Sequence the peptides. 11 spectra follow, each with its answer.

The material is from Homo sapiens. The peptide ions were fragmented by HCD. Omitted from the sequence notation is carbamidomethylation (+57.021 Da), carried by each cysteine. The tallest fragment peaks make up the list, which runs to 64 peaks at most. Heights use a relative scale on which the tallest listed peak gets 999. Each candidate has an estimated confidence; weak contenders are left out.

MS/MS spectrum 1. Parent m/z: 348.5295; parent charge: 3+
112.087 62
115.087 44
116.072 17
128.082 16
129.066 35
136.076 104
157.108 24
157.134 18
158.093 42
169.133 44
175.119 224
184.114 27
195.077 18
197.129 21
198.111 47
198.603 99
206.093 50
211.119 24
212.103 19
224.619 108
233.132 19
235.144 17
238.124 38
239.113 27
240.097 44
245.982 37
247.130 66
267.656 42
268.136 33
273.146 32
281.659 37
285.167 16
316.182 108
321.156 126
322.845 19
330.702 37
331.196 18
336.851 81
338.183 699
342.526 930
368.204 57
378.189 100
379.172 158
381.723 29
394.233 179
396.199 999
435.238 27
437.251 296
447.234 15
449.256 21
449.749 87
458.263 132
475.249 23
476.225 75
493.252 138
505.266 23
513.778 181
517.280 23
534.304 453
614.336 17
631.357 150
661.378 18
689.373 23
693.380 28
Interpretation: QQRPPVYR 99%
Mods: none | Observed mass: 1042.567 Da
Marked peaks:
- Imm-R-NH3, 112.087
- Imm-Y, 136.076
- y1-H2O, 157.108
- y1-NH3, 158.093
- internal PV-CO, 169.133
- y1, 175.119
- internal PV, 197.129
- b3-H2O++, 198.111
- b3-NH3++, 198.603
- b2-H2O, 239.113
- b2-NH3, 240.097
- b4-NH3++, 247.130
- y4++, 267.656
- internal QR, 285.167
- y5++, 316.182
- y2-NH3, 321.156
- y2, 338.183
- p-H2O+++, 342.526
- y6++, 394.233
- b3-NH3, 396.199
- b7++, 435.238
- y3, 437.251
- y7-NH3++, 449.749
- y7++, 458.263
- b4-NH3, 493.252
- y4-NH3, 517.280
- y4, 534.304
- y5-NH3, 614.336
- y5, 631.357
- b6-NH3, 689.373

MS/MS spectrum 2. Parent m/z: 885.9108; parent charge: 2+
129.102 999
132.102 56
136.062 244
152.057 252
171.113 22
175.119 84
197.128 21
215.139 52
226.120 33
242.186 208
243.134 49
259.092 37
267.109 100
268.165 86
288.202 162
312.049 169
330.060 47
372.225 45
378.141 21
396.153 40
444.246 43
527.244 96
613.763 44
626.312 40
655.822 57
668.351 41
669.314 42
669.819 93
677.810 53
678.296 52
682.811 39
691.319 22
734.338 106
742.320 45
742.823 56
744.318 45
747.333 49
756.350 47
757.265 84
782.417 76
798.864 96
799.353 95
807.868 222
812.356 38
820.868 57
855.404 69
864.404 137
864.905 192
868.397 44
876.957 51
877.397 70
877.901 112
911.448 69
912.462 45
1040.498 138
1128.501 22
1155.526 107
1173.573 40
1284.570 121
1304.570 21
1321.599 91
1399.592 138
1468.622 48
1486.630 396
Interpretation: (carb)-LKSDEDEERVHEEL 99%
Mods: carbamylation on the N-terminus | Observed mass: 1769.807 Da
Marked peaks:
- a1, 129.102
- y1, 132.102
- y2-H2O, 243.134
- internal EE, 259.092
- internal HE, 267.109
- b2-NH3, 268.165
- b3, 372.225
- internal HEE-H2O, 378.141
- internal HEE, 396.153
- y4, 527.244
- y5, 626.312
- b11-NH3++, 682.811
- b11++, 691.319
- b12-NH3++, 747.333
- y6, 782.417
- y13-H2O++, 798.864
- y13-NH3++, 799.353
- y13++, 807.868
- p-NH3++, 877.397
- p-NH3++ iso1, 877.901
- y7, 911.448
- y8, 1040.498
- y9, 1155.526
- y10, 1284.570
- y11, 1399.592
- y12-H2O, 1468.622
- y12, 1486.630

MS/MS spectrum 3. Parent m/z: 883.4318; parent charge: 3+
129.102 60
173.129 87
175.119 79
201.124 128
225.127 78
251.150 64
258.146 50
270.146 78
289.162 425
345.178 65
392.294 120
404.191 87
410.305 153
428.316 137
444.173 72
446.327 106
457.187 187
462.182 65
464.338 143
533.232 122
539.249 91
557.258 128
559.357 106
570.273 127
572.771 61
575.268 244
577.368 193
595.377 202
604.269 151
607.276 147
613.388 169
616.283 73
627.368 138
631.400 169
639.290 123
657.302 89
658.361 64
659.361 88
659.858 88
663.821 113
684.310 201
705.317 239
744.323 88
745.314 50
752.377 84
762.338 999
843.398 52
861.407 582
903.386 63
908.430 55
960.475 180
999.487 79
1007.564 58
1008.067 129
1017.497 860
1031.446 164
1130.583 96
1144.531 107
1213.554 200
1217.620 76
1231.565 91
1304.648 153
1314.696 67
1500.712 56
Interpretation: LSGSTEPCAQLSISSIGVVGTAEDNR 99%
Mods: only the fixed ones | Observed mass: 2647.274 Da
Marked peaks:
- a2, 173.129
- y1, 175.119
- b2, 201.124
- b3, 258.146
- y2, 289.162
- b4, 345.178
- y3, 404.191
- internal PCAQ, 457.187
- y4, 533.232
- b6-H2O, 557.258
- internal PCAQL, 570.273
- b6, 575.268
- y5, 604.269
- internal PCAQLS, 657.302
- y6, 705.317
- y7-H2O, 744.323
- y7-NH3, 745.314
- y7, 762.338
- y8-H2O, 843.398
- y8, 861.407
- b9, 903.386
- y9, 960.475
- y10-H2O, 999.487
- y10, 1017.497
- b10, 1031.446
- y11, 1130.583
- b11, 1144.531
- b12-H2O, 1213.554
- y12, 1217.620
- b12, 1231.565
- y13, 1304.648
- b15-H2O, 1500.712

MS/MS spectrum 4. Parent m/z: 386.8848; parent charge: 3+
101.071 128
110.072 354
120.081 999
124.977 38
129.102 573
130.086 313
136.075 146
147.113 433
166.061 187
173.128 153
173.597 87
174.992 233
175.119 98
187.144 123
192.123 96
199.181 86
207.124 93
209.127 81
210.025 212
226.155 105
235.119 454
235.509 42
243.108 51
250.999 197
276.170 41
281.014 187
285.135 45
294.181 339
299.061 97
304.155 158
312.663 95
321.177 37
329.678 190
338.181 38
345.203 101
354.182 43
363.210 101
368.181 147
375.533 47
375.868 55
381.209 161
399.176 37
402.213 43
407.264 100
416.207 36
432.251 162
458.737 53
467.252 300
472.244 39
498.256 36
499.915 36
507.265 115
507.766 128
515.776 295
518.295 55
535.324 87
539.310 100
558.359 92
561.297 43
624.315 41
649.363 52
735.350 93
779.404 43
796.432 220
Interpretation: KPHFNQLFK 99%
Mods: none | Observed mass: 1157.633 Da
Marked peaks:
- Imm-Q, 101.071
- Imm-H, 110.072
- Imm-F, 120.081
- y1-H2O, 129.102
- y1-NH3, 130.086
- y1, 147.113
- b3-NH3++, 173.597
- internal PH-CO, 207.124
- b2-NH3, 209.127
- b2, 226.155
- internal PH, 235.119
- internal NQ, 243.108
- y2-H2O, 276.170
- internal HF, 285.135
- y2, 294.181
- b5-NH3++, 304.155
- b5++, 312.663
- b3-H2O, 345.203
- b3, 363.210
- b6-NH3++, 368.181
- p-NH3+++, 381.209
- internal HFN, 399.176
- y3, 407.264
- y7-NH3++, 458.737
- y7++, 467.252
- b8-NH3++, 498.256
- y8-NH3++, 507.265
- y8-NH3++ iso1, 507.766
- y8++, 515.776
- y4-NH3, 518.295
- y4, 535.324
- b5, 624.315
- y5, 649.363
- b6-NH3, 735.350
- y6-NH3, 779.404
- y6, 796.432

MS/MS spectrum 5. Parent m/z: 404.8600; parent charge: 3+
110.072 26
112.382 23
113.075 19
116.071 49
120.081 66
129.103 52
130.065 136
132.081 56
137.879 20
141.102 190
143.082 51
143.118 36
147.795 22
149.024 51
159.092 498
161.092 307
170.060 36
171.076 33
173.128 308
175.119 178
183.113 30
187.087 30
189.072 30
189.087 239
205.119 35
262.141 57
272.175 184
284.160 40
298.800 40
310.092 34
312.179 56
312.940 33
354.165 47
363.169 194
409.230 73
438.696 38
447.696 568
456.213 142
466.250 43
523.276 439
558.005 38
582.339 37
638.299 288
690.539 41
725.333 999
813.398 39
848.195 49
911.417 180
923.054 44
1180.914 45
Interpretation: TSLWSDGGPHR 90%
Mods: none | Observed mass: 1211.558 Da
Marked peaks:
- Imm-H, 110.072
- Imm-W, 159.092
- a2, 161.092
- b2-H2O, 171.076
- y1, 175.119
- b2, 189.087
- y3++, 205.119
- y5++, 262.141
- b3-H2O, 284.160
- y2, 312.179
- y7-H2O++, 354.165
- y7++, 363.169
- y3, 409.230
- y8-NH3++, 447.696
- y8++, 456.213
- y4, 466.250
- y5, 523.276
- y6, 638.299
- y7, 725.333
- y8, 911.417

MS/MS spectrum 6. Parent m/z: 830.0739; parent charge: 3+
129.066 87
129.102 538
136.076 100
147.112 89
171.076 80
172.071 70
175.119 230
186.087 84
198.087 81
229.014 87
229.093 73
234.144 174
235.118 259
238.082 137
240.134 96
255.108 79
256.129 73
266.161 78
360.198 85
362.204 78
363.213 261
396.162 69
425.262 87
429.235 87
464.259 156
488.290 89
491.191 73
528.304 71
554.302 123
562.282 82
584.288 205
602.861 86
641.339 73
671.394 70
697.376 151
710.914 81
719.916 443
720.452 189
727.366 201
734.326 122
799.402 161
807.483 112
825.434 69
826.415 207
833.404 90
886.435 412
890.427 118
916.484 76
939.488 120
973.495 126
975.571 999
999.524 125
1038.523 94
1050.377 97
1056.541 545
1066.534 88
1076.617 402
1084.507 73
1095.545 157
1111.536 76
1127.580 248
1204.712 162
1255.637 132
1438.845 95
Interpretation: AGGGGGGENYDDPHKTPASPVVHIR 99%
Mods: none | Observed mass: 2487.200 Da
Marked peaks:
- b2, 129.066
- Imm-Y, 136.076
- internal GGG, 172.071
- y1, 175.119
- b3, 186.087
- internal GGGG, 229.093
- internal PAS, 256.129
- internal PHK, 363.213
- b7-H2O, 396.162
- y3, 425.262
- internal PHKT, 464.259
- y9++, 488.290
- y11++, 602.861
- y12++, 671.394
- y13-H2O++, 710.914
- y13++, 719.916
- y6, 720.452
- y7, 807.483
- y16++, 916.484
- y17++, 973.495
- y9, 975.571
- b12, 1050.377
- y19++, 1066.534
- y10, 1076.617
- y11, 1204.712

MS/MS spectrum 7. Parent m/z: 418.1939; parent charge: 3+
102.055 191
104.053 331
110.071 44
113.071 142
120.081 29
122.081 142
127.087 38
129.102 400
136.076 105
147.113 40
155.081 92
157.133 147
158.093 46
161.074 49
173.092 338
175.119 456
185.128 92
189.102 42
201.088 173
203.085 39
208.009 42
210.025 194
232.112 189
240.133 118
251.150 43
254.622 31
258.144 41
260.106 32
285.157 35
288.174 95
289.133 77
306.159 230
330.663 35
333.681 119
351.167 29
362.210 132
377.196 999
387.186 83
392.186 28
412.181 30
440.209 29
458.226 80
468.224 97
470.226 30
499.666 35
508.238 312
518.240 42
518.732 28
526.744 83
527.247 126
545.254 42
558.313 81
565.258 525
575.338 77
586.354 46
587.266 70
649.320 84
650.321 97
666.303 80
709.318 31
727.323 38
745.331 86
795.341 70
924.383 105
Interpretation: AEKEETGMAMR 99%
Mods: none | Observed mass: 1251.560 Da
Marked peaks:
- Imm-E, 102.055
- Imm-M, 104.053
- y1-NH3, 158.093
- a2, 173.092
- y1, 175.119
- y3++, 189.102
- b2, 201.088
- internal MA, 203.085
- internal EK-H2O, 240.133
- y4++, 254.622
- internal EK, 258.144
- internal GMA, 260.106
- y2-NH3, 289.133
- y2, 306.159
- y3, 377.196
- internal EKE, 387.186
- b4-H2O, 440.209
- b4, 458.226
- y4, 508.238
- y9-NH3++, 518.240
- y9++, 526.744
- y5, 565.258
- b5, 587.266
- y6, 666.303
- b7-H2O, 727.323
- b7, 745.331
- y7, 795.341
- y8, 924.383

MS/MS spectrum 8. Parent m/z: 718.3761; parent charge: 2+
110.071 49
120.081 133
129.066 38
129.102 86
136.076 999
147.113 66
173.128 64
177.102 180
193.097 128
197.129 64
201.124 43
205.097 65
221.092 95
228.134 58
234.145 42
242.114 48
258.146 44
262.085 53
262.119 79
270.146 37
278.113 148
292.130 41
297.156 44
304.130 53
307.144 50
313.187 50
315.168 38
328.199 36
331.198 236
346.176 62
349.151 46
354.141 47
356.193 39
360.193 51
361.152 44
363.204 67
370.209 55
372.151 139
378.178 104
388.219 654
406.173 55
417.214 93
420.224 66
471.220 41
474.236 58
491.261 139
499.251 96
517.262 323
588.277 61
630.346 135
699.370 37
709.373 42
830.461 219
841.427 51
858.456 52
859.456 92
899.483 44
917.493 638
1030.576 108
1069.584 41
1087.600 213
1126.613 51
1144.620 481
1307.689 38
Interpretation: AGYGGLSLSIEGPSK 99%
Mods: none | Observed mass: 1434.738 Da
Marked peaks:
- b2, 129.066
- y1-H2O, 129.102
- Imm-Y, 136.076
- y1, 147.113
- internal LS-CO, 173.128
- internal GY-CO, 193.097
- internal LS, 201.124
- internal GY, 221.092
- internal GGL, 228.134
- y2, 234.145
- internal GPS, 242.114
- internal GLS, 258.146
- internal GYG, 278.113
- b3, 292.130
- y3-H2O, 313.187
- internal GGLS, 315.168
- y3, 331.198
- b4, 349.151
- y4-H2O, 370.209
- a5, 378.178
- y4, 388.219
- b5, 406.173
- y5-H2O, 499.251
- y5, 517.262
- b7-H2O, 588.277
- y6, 630.346
- y7-H2O, 699.370
- p-H2O++, 709.373
- y8, 830.461
- y9-H2O, 899.483
- y9, 917.493
- y10, 1030.576
- y11-H2O, 1069.584
- y11, 1087.600
- y12-H2O, 1126.613
- y12, 1144.620
- y13, 1307.689

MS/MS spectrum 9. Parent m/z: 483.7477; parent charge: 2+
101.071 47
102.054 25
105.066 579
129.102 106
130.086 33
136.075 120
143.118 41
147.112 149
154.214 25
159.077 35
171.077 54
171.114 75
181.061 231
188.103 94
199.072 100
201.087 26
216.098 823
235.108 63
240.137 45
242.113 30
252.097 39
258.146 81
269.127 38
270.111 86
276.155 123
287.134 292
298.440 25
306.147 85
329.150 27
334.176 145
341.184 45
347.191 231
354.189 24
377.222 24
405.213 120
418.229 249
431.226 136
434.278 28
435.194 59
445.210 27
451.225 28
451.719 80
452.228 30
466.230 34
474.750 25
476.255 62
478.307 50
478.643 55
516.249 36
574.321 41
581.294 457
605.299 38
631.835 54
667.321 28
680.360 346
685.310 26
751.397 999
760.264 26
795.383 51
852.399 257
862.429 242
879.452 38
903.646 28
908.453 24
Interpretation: SQAVYAAEK 99%
Mods: none | Observed mass: 965.481 Da
Marked peaks:
- Imm-Q, 101.071
- Imm-E, 102.054
- y1-H2O, 129.102
- y1-NH3, 130.086
- Imm-Y, 136.075
- internal AV-CO, 143.118
- y1, 147.112
- internal AV, 171.114
- a2, 188.103
- b2-NH3, 199.072
- internal AE, 201.087
- b2, 216.098
- internal YA, 235.108
- y2-H2O, 258.146
- b3-H2O, 269.127
- b3-NH3, 270.111
- y2, 276.155
- b3, 287.134
- internal YAA, 306.147
- internal AVY, 334.176
- y3, 347.191
- internal AVYA, 405.213
- y4, 418.229
- y8-H2O++, 431.226
- y5, 581.294
- y6, 680.360
- y7, 751.397
- y8-NH3, 862.429
- y8, 879.452

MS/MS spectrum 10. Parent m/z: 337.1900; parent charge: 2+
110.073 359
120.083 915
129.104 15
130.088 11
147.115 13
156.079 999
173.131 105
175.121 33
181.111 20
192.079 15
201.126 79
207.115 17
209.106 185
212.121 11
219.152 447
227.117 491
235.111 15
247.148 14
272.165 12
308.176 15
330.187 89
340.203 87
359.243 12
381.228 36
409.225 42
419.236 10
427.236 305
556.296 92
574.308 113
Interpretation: VFSLAH 99%
Mods: none | Observed mass: 672.365 Da
Marked peaks:
- Imm-H, 110.073
- Imm-F, 120.083
- y1, 156.079
- internal SL-CO, 173.131
- internal SL, 201.126
- internal FS-CO, 207.115
- y2-H2O, 209.106
- a2, 219.152
- y2, 227.117
- internal FS, 235.111
- b2, 247.148
- internal SLA, 272.165
- y3, 340.203
- y4-H2O, 409.225
- internal FSLA, 419.236
- y4, 427.236
- y5-H2O, 556.296
- y5, 574.308

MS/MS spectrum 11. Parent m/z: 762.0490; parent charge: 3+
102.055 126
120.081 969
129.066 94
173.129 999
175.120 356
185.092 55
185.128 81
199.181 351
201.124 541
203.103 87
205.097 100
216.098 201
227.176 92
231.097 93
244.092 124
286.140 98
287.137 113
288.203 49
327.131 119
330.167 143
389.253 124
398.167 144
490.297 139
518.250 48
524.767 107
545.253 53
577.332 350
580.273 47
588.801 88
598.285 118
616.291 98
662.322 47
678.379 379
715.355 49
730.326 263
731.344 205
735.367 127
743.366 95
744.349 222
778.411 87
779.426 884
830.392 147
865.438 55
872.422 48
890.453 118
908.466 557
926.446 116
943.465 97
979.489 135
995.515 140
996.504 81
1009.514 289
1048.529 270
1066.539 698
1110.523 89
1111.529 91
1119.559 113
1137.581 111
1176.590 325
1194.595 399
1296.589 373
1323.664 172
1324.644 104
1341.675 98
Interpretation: SLENTAVDLFGAGTETTSTTLR 99%
Mods: none | Observed mass: 2283.125 Da
Marked peaks:
- Imm-E, 102.055
- Imm-F, 120.081
- internal GA, 129.066
- a2, 173.129
- y1, 175.120
- internal TT-H2O, 185.092
- b2, 201.124
- internal TT, 203.103
- internal FG, 205.097
- internal NT, 216.098
- internal TE, 231.097
- internal EN, 244.092
- internal AVD, 286.140
- internal NTA, 287.137
- y2, 288.203
- b3, 330.167
- y3, 389.253
- y4, 490.297
- y10-H2O++, 524.767
- b5, 545.253
- y5, 577.332
- y12-H2O++, 588.801
- b6-H2O, 598.285
- b6, 616.291
- y13-H2O++, 662.322
- y6, 678.379
- b7, 715.355
- y7, 779.426
- b8, 830.392
- y8-H2O, 890.453
- y8, 908.466
- b9-NH3, 926.446
- b9, 943.465
- y9, 1009.514
- y10-H2O, 1048.529
- y10, 1066.539
- y11-H2O, 1119.559
- y11, 1137.581
- y12-H2O, 1176.590
- y12, 1194.595
- y13-H2O, 1323.664
- y13-NH3, 1324.644
- y13, 1341.675